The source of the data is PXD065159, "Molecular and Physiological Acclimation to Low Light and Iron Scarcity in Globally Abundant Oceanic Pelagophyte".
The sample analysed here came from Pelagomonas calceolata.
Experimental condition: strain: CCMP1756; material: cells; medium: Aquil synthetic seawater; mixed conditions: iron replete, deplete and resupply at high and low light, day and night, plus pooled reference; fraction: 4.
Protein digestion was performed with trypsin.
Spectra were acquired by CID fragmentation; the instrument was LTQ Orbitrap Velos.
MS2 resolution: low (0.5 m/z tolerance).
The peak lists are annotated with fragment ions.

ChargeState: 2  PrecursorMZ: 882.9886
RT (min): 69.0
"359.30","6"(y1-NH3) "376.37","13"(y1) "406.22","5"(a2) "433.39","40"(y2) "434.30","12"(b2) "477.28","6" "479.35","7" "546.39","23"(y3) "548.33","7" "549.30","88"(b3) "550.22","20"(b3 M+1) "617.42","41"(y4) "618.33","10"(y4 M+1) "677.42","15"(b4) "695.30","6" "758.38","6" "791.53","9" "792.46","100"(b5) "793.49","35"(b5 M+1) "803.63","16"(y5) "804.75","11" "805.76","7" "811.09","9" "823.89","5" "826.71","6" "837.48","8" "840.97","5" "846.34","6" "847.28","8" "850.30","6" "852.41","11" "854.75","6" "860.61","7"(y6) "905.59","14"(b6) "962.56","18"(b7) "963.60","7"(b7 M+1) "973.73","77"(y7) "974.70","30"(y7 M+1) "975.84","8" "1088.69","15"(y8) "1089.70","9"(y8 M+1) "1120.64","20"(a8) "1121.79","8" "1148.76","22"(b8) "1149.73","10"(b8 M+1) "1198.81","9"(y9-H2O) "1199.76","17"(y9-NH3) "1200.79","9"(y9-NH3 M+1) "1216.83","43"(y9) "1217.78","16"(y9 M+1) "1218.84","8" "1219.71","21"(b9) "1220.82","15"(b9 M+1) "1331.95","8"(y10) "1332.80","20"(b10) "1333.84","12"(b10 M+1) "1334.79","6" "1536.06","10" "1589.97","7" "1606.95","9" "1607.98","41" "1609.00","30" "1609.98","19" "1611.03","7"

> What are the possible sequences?
[+229.1629]-GFDQDLGWALGK[+229.1629] - 0.99